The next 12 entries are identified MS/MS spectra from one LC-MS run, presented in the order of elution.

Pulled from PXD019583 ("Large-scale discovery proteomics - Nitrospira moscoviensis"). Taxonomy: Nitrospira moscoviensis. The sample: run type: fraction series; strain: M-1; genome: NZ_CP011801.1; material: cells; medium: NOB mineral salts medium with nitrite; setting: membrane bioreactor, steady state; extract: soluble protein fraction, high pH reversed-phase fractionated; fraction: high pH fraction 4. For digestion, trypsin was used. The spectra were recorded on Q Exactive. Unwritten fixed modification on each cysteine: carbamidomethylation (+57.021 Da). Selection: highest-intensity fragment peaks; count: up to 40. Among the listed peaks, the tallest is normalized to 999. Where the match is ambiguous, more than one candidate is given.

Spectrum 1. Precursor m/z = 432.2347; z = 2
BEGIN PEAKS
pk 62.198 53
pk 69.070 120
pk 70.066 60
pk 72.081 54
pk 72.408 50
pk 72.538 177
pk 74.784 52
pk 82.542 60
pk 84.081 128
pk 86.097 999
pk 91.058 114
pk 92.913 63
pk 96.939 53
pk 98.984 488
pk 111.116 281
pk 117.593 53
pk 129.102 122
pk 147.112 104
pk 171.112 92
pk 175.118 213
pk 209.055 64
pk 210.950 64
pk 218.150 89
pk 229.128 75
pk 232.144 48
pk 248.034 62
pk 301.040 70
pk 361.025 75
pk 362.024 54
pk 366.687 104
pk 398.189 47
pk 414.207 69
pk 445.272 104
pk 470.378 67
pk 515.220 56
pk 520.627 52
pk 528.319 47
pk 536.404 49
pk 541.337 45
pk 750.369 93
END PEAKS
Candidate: IGTM(ox)AGVAK (confidence 0.99)
PTMs: oxidation on M4
Fragment annotation:
BEGIN PEAKS
pk 62.198 53 [?]
pk 69.070 120 [?]
pk 70.066 60 [?]
pk 72.081 54 [imm(V)]
pk 72.408 50 [?]
pk 72.538 177 [?]
pk 74.784 52 [?]
pk 82.542 60 [?]
pk 84.081 128 [imm(K-17)]
pk 86.097 999 [imm(L/I)]
pk 91.058 114 [?]
pk 92.913 63 [?]
pk 96.939 53 [?]
pk 98.984 488 [?]
pk 111.116 281 [?]
pk 117.593 53 [?]
pk 129.102 122 [y1-18]
pk 147.112 104 [y1]
pk 171.112 92 [b2]
pk 175.118 213 [?]
pk 209.055 64 [?]
pk 210.950 64 [?]
pk 218.150 89 [y2]
pk 229.128 75 [?]
pk 232.144 48 [?]
pk 248.034 62 [?]
pk 301.040 70 [?]
pk 361.025 75 [?]
pk 362.024 54 [?]
pk 366.687 104 [y8-18^2+]
pk 398.189 47 [?]
pk 414.207 69 [?]
pk 445.272 104 [y5]
pk 470.378 67 [?]
pk 515.220 56 [?]
pk 520.627 52 [?]
pk 528.319 47 [?]
pk 536.404 49 [?]
pk 541.337 45 [?]
pk 750.369 93 [y8]
END PEAKS

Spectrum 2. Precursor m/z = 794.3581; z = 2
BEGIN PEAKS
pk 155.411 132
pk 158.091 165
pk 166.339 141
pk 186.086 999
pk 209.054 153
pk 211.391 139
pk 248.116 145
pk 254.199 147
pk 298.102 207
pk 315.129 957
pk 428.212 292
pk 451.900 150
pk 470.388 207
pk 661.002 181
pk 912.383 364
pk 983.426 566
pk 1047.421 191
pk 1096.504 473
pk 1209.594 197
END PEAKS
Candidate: NAEIIAYCHHGM(ox)R (confidence 0.90)
PTMs: oxidation on M12
Fragment annotation:
BEGIN PEAKS
pk 155.411 132 [?]
pk 158.091 165 [a2]
pk 166.339 141 [?]
pk 186.086 999 [b2]
pk 209.054 153 [?]
pk 211.391 139 [?]
pk 248.116 145 [?]
pk 254.199 147 [?]
pk 298.102 207 [b3-17]
pk 315.129 957 [b3]
pk 428.212 292 [b4]
pk 451.900 150 [?]
pk 470.388 207 [?]
pk 661.002 181 [?]
pk 912.383 364 [y7-64]
pk 983.426 566 [y8-64]
pk 1047.421 191 [y8]
pk 1096.504 473 [y9-64]
pk 1209.594 197 [y10-64]
END PEAKS

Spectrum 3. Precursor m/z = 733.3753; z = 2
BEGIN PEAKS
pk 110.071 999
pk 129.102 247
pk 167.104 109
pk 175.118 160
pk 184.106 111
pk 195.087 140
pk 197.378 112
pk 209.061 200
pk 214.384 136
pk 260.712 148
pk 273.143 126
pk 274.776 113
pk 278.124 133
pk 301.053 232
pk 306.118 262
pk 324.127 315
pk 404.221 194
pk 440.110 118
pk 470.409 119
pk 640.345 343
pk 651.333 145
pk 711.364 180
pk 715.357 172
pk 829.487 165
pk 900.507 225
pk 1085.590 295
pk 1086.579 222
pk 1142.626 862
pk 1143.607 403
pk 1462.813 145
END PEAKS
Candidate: EGHGGGAAAQLLAASR (confidence 0.90)
PTMs: none
Fragment annotation:
BEGIN PEAKS
pk 110.071 999 [imm(H)]
pk 129.102 247 [?]
pk 167.104 109 [?]
pk 175.118 160 [y1]
pk 184.106 111 [?]
pk 195.087 140 [internal GH]
pk 197.378 112 [?]
pk 209.061 200 [?]
pk 214.384 136 [?]
pk 260.712 148 [?]
pk 273.143 126 [?]
pk 274.776 113 [?]
pk 278.124 133 [?]
pk 301.053 232 [?]
pk 306.118 262 [b3-18]
pk 324.127 315 [b3]
pk 404.221 194 [y4]
pk 440.110 118 [?]
pk 470.409 119 [?]
pk 640.345 343 [y14^2+]
pk 651.333 145 [?]
pk 711.364 180 [?]
pk 715.357 172 [?]
pk 829.487 165 [y8]
pk 900.507 225 [?]
pk 1085.590 295 [y12]
pk 1086.579 222 [?]
pk 1142.626 862 [y13]
pk 1143.607 403 [?]
pk 1462.813 145 [?]
END PEAKS

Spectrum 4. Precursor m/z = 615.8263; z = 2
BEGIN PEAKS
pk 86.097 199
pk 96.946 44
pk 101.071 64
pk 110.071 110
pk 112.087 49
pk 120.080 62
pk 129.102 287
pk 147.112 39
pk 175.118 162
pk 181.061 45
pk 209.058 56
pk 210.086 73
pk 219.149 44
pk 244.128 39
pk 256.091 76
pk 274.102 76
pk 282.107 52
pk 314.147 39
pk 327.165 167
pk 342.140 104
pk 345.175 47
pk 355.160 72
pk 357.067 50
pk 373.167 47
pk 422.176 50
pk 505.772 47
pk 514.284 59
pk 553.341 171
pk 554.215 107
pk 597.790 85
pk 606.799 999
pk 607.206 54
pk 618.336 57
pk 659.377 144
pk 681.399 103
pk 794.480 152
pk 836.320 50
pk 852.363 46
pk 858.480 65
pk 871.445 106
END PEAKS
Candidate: ESGVLQPVM(ox)VR (confidence 0.90)
PTMs: oxidation on M9
Fragment annotation:
BEGIN PEAKS
pk 86.097 199 [imm(L/I)]
pk 96.946 44 [?]
pk 101.071 64 [imm(Q)]
pk 110.071 110 [?]
pk 112.087 49 [imm(R-17)]
pk 120.080 62 [?]
pk 129.102 287 [?]
pk 147.112 39 [?]
pk 175.118 162 [y1]
pk 181.061 45 [?]
pk 209.058 56 [?]
pk 210.086 73 [?]
pk 219.149 44 [?]
pk 244.128 39 [?]
pk 256.091 76 [b3-18]
pk 274.102 76 [b3]
pk 282.107 52 [?]
pk 314.147 39 [?]
pk 327.165 167 [?]
pk 342.140 104 [?]
pk 345.175 47 [a4]
pk 355.160 72 [b4-18]
pk 357.067 50 [?]
pk 373.167 47 [b4]
pk 422.176 50 [?]
pk 505.772 47 [?]
pk 514.284 59 [?]
pk 553.341 171 [?]
pk 554.215 107 [?]
pk 597.790 85 [?]
pk 606.799 999 [?]
pk 607.206 54 [?]
pk 618.336 57 [?]
pk 659.377 144 [?]
pk 681.399 103 [y6-64]
pk 794.480 152 [?]
pk 836.320 50 [?]
pk 852.363 46 [?]
pk 858.480 65 [y7]
pk 871.445 106 [?]
END PEAKS

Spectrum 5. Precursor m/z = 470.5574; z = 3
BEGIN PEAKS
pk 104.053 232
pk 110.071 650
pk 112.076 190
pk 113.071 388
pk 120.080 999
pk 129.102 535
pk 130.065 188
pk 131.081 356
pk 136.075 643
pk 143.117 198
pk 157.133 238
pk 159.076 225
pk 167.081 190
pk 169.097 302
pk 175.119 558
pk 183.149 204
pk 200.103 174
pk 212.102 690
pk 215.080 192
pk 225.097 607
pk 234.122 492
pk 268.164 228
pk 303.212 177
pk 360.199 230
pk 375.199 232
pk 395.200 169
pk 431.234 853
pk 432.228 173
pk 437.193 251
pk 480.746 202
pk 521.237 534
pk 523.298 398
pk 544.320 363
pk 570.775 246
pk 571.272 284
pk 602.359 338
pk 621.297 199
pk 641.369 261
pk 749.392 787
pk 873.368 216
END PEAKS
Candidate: NFGMPNPEGYRK (confidence 0.90)
PTMs: none
Fragment annotation:
BEGIN PEAKS
pk 104.053 232 [imm(M)]
pk 110.071 650 [?]
pk 112.076 190 [?]
pk 113.071 388 [?]
pk 120.080 999 [imm(F)]
pk 129.102 535 [y1-18]
pk 130.065 188 [?]
pk 131.081 356 [?]
pk 136.075 643 [imm(Y)]
pk 143.117 198 [?]
pk 157.133 238 [?]
pk 159.076 225 [?]
pk 167.081 190 [?]
pk 169.097 302 [?]
pk 175.119 558 [?]
pk 183.149 204 [?]
pk 200.103 174 [?]
pk 212.102 690 [?]
pk 215.080 192 [?]
pk 225.097 607 [?]
pk 234.122 492 [a2]
pk 268.164 228 [?]
pk 303.212 177 [y2]
pk 360.199 230 [?]
pk 375.199 232 [y6^2+]
pk 395.200 169 [?]
pk 431.234 853 [?]
pk 432.228 173 [?]
pk 437.193 251 [?]
pk 480.746 202 [y8^2+]
pk 521.237 534 [?]
pk 523.298 398 [y4]
pk 544.320 363 [?]
pk 570.775 246 [?]
pk 571.272 284 [?]
pk 602.359 338 [?]
pk 621.297 199 [?]
pk 641.369 261 [?]
pk 749.392 787 [y6]
pk 873.368 216 [?]
END PEAKS
Likely interfering peptide: SHEGPDLHPAVVPLAQGR, 4+, precursor 470.75. Ions: 175.119: y1, 225.097: b2, 360.199: y3, 431.234: y4, 544.320: y5, 641.369: y6

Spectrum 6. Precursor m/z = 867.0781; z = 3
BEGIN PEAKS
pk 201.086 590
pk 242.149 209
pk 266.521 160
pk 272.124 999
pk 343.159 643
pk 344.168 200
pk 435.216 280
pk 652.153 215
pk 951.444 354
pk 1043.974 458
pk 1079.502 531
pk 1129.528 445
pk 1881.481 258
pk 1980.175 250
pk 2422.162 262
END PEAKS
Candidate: AEAAVAGEGIARPIMIDCSHDNSSK (confidence 0.90)
PTMs: only the fixed ones
Fragment annotation:
BEGIN PEAKS
pk 201.086 590 [b2]
pk 242.149 209 [internal AAV]
pk 266.521 160 [?]
pk 272.124 999 [b3]
pk 343.159 643 [b4]
pk 344.168 200 [?]
pk 435.216 280 [y4]
pk 652.153 215 [?]
pk 951.444 354 [?]
pk 1043.974 458 [y19^2+]
pk 1079.502 531 [y20^2+]
pk 1129.528 445 [?]
pk 1881.481 258 [?]
pk 1980.175 250 [?]
pk 2422.162 262 [?]
END PEAKS

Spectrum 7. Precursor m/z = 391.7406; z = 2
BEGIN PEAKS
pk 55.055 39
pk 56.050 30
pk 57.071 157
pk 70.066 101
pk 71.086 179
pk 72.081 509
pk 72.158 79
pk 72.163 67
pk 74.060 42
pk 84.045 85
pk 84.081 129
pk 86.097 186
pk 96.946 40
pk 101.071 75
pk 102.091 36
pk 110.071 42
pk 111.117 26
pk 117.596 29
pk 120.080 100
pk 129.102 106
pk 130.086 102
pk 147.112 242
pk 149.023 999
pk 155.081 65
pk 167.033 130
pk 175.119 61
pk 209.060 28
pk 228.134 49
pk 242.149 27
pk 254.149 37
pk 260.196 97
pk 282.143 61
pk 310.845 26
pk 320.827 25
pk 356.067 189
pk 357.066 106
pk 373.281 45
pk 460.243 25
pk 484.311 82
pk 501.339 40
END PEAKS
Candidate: (pyro)-QAVQLLK (confidence 0.95)
PTMs: cyclisation to pyroglutamate on the N-terminus
Fragment annotation:
BEGIN PEAKS
pk 55.055 39 [?]
pk 56.050 30 [?]
pk 57.071 157 [?]
pk 70.066 101 [?]
pk 71.086 179 [?]
pk 72.081 509 [imm(V)]
pk 72.158 79 [?]
pk 72.163 67 [?]
pk 74.060 42 [?]
pk 84.045 85 [a1]
pk 84.081 129 [imm(K-17)]
pk 86.097 186 [imm(L/I)]
pk 96.946 40 [?]
pk 101.071 75 [imm(Q)]
pk 102.091 36 [?]
pk 110.071 42 [?]
pk 111.117 26 [?]
pk 117.596 29 [?]
pk 120.080 100 [?]
pk 129.102 106 [y1-18]
pk 130.086 102 [y1-17]
pk 147.112 242 [y1]
pk 149.023 999 [?]
pk 155.081 65 [a2]
pk 167.033 130 [?]
pk 175.119 61 [?]
pk 209.060 28 [?]
pk 228.134 49 [?]
pk 242.149 27 [?]
pk 254.149 37 [a3]
pk 260.196 97 [y2]
pk 282.143 61 [b3]
pk 310.845 26 [?]
pk 320.827 25 [?]
pk 356.067 189 [?]
pk 357.066 106 [?]
pk 373.281 45 [y3]
pk 460.243 25 [?]
pk 484.311 82 [y4-17]
pk 501.339 40 [y4]
END PEAKS

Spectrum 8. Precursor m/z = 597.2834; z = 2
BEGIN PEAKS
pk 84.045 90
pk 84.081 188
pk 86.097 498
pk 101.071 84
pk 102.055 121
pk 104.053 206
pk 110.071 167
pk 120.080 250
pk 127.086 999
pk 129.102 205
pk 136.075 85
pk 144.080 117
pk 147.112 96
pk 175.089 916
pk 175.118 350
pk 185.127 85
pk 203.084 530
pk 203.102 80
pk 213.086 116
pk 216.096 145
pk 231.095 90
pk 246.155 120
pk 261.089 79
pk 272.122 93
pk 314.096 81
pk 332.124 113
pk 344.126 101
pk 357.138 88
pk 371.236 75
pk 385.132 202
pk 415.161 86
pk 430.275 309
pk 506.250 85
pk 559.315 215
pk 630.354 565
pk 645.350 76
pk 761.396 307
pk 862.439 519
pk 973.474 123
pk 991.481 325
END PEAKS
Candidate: AMETMAEALAR (confidence 0.99)
PTMs: none
Fragment annotation:
BEGIN PEAKS
pk 84.045 90 [imm(E-18)]
pk 84.081 188 [?]
pk 86.097 498 [imm(L/I)]
pk 101.071 84 [?]
pk 102.055 121 [imm(E)]
pk 104.053 206 [imm(M)]
pk 110.071 167 [?]
pk 120.080 250 [?]
pk 127.086 999 [?]
pk 129.102 205 [?]
pk 136.075 85 [?]
pk 144.080 117 [?]
pk 147.112 96 [?]
pk 175.089 916 [a2]
pk 175.118 350 [y1]
pk 185.127 85 [internal AL]
pk 203.084 530 [b2]
pk 203.102 80 [internal ET-28]
pk 213.086 116 [internal ET-18]
pk 216.096 145 [?]
pk 231.095 90 [internal ET]
pk 246.155 120 [y2]
pk 261.089 79 [internal ME]
pk 272.122 93 [internal AEA]
pk 314.096 81 [?]
pk 332.124 113 [b3]
pk 344.126 101 [?]
pk 357.138 88 [?]
pk 371.236 75 [?]
pk 385.132 202 [?]
pk 415.161 86 [b4-18]
pk 430.275 309 [y4]
pk 506.250 85 [?]
pk 559.315 215 [y5]
pk 630.354 565 [y6]
pk 645.350 76 [?]
pk 761.396 307 [y7]
pk 862.439 519 [y8]
pk 973.474 123 [y9-18]
pk 991.481 325 [y9]
END PEAKS

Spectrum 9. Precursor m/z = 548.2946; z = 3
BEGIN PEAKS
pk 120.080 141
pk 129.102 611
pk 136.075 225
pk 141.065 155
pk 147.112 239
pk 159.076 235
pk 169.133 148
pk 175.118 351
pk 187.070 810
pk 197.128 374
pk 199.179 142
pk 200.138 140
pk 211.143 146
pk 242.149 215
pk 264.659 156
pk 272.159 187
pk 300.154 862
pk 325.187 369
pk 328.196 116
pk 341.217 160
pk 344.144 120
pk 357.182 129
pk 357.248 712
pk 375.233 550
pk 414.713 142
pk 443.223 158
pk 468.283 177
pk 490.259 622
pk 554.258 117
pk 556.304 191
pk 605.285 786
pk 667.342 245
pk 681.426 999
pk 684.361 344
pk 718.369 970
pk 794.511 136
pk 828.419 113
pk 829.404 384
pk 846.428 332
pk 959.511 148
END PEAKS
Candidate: AKQDLQIQLDDLSR (confidence 0.99)
PTMs: none
Fragment annotation:
BEGIN PEAKS
pk 120.080 141 [?]
pk 129.102 611 [?]
pk 136.075 225 [?]
pk 141.065 155 [?]
pk 147.112 239 [?]
pk 159.076 235 [?]
pk 169.133 148 [?]
pk 175.118 351 [y1]
pk 187.070 810 [?]
pk 197.128 374 [?]
pk 199.179 142 [?]
pk 200.138 140 [b2]
pk 211.143 146 [?]
pk 242.149 215 [internal LQ]
pk 264.659 156 [?]
pk 272.159 187 [?]
pk 300.154 862 [?]
pk 325.187 369 [?]
pk 328.196 116 [b3]
pk 341.217 160 [?]
pk 344.144 120 [internal LDD]
pk 357.182 129 [?]
pk 357.248 712 [?]
pk 375.233 550 [y3]
pk 414.713 142 [y7-18^2+]
pk 443.223 158 [b4]
pk 468.283 177 [?]
pk 490.259 622 [y4]
pk 554.258 117 [?]
pk 556.304 191 [b5]
pk 605.285 786 [y5]
pk 667.342 245 [b6-17]
pk 681.426 999 [?]
pk 684.361 344 [b6]
pk 718.369 970 [y6]
pk 794.511 136 [?]
pk 828.419 113 [y7-18]
pk 829.404 384 [y7-17]
pk 846.428 332 [y7]
pk 959.511 148 [y8]
END PEAKS
Likely interfering peptide: GELLPVQPLK, 2+, precursor 547.33. Ions: 147.112: y1, 187.070: b2, 300.154: b3, 357.248: y3, 681.426: y6, 794.511: y7

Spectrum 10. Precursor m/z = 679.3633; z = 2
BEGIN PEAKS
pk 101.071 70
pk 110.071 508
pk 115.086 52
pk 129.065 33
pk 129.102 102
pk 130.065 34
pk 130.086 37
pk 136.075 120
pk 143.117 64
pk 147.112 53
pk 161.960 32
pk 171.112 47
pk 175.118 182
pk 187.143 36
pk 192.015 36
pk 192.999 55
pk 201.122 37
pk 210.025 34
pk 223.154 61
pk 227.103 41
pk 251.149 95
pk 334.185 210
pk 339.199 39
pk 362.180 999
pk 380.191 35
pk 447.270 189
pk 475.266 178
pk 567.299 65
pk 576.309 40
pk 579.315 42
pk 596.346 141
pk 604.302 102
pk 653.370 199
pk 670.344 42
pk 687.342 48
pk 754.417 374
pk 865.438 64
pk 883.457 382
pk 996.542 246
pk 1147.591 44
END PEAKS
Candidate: (pyro)-QLHLETGPPNLR (confidence 0.99)
PTMs: cyclisation to pyroglutamate on the N-terminus
Fragment annotation:
BEGIN PEAKS
pk 101.071 70 [imm(Q)]
pk 110.071 508 [imm(H)]
pk 115.086 52 [?]
pk 129.065 33 [?]
pk 129.102 102 [?]
pk 130.065 34 [?]
pk 130.086 37 [?]
pk 136.075 120 [?]
pk 143.117 64 [?]
pk 147.112 53 [?]
pk 161.960 32 [?]
pk 171.112 47 [?]
pk 175.118 182 [y1]
pk 187.143 36 [?]
pk 192.015 36 [?]
pk 192.999 55 [?]
pk 201.122 37 [?]
pk 210.025 34 [?]
pk 223.154 61 [internal LH-28]
pk 227.103 41 [?]
pk 251.149 95 [internal LH]
pk 334.185 210 [a3]
pk 339.199 39 [?]
pk 362.180 999 [b3]
pk 380.191 35 [internal HLE]
pk 447.270 189 [a4]
pk 475.266 178 [b4]
pk 567.299 65 [y10^2+]
pk 576.309 40 [a5]
pk 579.315 42 [y5-17]
pk 596.346 141 [y5]
pk 604.302 102 [b5]
pk 653.370 199 [y6]
pk 670.344 42 [?]
pk 687.342 48 [b6-18]
pk 754.417 374 [y7]
pk 865.438 64 [y8-18]
pk 883.457 382 [y8]
pk 996.542 246 [y9]
pk 1147.591 44 [?]
END PEAKS

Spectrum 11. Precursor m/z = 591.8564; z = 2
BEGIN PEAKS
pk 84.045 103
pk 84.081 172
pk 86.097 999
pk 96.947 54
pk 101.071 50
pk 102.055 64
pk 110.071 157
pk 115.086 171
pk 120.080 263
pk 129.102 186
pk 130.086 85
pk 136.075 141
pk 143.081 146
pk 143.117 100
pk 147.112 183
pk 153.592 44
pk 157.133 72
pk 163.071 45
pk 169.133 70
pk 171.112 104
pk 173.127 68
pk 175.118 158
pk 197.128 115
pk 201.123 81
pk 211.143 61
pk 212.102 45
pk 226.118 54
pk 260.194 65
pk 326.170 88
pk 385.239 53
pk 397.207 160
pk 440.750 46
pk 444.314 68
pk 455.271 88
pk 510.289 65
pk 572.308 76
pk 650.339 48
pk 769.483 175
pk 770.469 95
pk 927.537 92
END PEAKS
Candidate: AALGTPVEAILK (confidence 0.99)
PTMs: none
Fragment annotation:
BEGIN PEAKS
pk 84.045 103 [imm(E-18)]
pk 84.081 172 [imm(K-17)]
pk 86.097 999 [imm(L/I)]
pk 96.947 54 [?]
pk 101.071 50 [?]
pk 102.055 64 [imm(E)]
pk 110.071 157 [?]
pk 115.086 171 [a2]
pk 120.080 263 [?]
pk 129.102 186 [y1-18]
pk 130.086 85 [y1-17]
pk 136.075 141 [?]
pk 143.081 146 [b2]
pk 143.117 100 [internal LG-28]
pk 147.112 183 [y1]
pk 153.592 44 [?]
pk 157.133 72 [?]
pk 163.071 45 [?]
pk 169.133 70 [internal PV-28]
pk 171.112 104 [internal LG]
pk 173.127 68 [?]
pk 175.118 158 [?]
pk 197.128 115 [internal PV]
pk 201.123 81 [?]
pk 211.143 61 [?]
pk 212.102 45 [?]
pk 226.118 54 [?]
pk 260.194 65 [y2]
pk 326.170 88 [internal PVE]
pk 385.239 53 [y7^2+]
pk 397.207 160 [internal PVEA]
pk 440.750 46 [?]
pk 444.314 68 [y4]
pk 455.271 88 [y9-18^2+]
pk 510.289 65 [internal PVEAI]
pk 572.308 76 [?]
pk 650.339 48 [?]
pk 769.483 175 [y7]
pk 770.469 95 [?]
pk 927.537 92 [y9]
END PEAKS

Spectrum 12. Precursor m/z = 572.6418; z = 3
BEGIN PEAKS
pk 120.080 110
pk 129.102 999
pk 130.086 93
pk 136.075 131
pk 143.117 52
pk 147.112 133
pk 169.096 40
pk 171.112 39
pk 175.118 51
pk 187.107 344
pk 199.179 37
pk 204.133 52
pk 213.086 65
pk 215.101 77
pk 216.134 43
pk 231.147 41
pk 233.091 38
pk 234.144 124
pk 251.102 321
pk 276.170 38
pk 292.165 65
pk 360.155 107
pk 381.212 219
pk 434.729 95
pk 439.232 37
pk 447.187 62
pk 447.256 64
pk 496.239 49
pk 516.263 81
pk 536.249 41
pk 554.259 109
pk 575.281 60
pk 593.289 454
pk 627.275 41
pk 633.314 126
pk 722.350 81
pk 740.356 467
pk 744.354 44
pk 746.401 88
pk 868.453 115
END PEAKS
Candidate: AAQSDATVLLLGESGVGK (confidence 0.90)
PTMs: none
Fragment annotation:
BEGIN PEAKS
pk 120.080 110 [?]
pk 129.102 999 [y1-18]
pk 130.086 93 [y1-17]
pk 136.075 131 [?]
pk 143.117 52 [?]
pk 147.112 133 [y1]
pk 169.096 40 [?]
pk 171.112 39 [?]
pk 175.118 51 [?]
pk 187.107 344 [y2-17]
pk 199.179 37 [?]
pk 204.133 52 [y2]
pk 213.086 65 [?]
pk 215.101 77 [?]
pk 216.134 43 [?]
pk 231.147 41 [?]
pk 233.091 38 [?]
pk 234.144 124 [?]
pk 251.102 321 [?]
pk 276.170 38 [?]
pk 292.165 65 [?]
pk 360.155 107 [?]
pk 381.212 219 [?]
pk 434.729 95 [?]
pk 439.232 37 [?]
pk 447.187 62 [?]
pk 447.256 64 [y5]
pk 496.239 49 [?]
pk 516.263 81 [?]
pk 536.249 41 [?]
pk 554.259 109 [?]
pk 575.281 60 [?]
pk 593.289 454 [?]
pk 627.275 41 [b7-18]
pk 633.314 126 [y7]
pk 722.350 81 [?]
pk 740.356 467 [?]
pk 744.354 44 [b8]
pk 746.401 88 [y8]
pk 868.453 115 [?]
END PEAKS